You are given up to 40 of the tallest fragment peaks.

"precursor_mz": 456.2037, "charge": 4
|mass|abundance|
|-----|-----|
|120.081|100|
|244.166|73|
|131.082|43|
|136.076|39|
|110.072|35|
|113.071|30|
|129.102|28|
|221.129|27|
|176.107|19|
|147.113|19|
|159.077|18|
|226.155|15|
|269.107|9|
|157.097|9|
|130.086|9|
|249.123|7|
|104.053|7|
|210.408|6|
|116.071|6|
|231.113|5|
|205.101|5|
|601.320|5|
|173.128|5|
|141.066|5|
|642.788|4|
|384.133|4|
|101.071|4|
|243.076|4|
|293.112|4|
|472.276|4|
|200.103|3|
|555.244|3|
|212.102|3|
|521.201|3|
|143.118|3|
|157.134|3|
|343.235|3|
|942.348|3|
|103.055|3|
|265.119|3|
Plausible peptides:
- GTFTMHMDHYEEVPK [0.99]
Theoretical neutral mass: 1820.7862 Da
Mass error: -0.3 ppm
Matched intensity: 81%
Order not shown by the fragments: G1-T2, F3-M5, H6-Y10
Annotated peaks:
y1 147.113
y2 244.166
y3 343.235
y4 472.276
y5 601.320
y10++ 642.788
y13+++ 555.244
b2 159.077
y1-H2O 129.102
y1-NH3 130.086
y2-H2O 226.155
b2-H2O 141.066
a2 131.082
int TF-CO 221.129
int TF-H2O 231.113
int TF 249.123
int YE-CO 265.119
int MH 269.107
int YE 293.112
int HMD 384.133
imm M 104.053
imm H 110.072
imm F 120.081
imm Y 136.076

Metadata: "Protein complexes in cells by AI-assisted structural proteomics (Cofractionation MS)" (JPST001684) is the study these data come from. Organism: Bacillus subtilis subsp. subtilis str. 168. The digestion used trypsin. The instrument used was Q Exactive.